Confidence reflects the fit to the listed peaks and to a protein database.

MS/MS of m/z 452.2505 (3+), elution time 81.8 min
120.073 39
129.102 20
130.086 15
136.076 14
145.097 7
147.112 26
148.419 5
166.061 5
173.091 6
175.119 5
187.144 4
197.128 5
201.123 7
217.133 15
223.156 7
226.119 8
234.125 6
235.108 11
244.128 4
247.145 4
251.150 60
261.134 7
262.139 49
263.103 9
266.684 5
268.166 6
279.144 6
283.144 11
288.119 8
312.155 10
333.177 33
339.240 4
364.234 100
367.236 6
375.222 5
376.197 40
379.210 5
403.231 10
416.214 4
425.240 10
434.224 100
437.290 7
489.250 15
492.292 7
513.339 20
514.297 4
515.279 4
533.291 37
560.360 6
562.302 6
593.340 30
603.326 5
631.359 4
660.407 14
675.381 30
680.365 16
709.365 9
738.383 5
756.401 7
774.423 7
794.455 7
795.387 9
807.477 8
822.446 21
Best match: unidentified
Measured neutral mass: 1353.730 Da

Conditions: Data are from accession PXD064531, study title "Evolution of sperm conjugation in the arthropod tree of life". The sample was digested using trypsin. Tandem mass spectra were obtained on Orbitrap Fusion Lumos.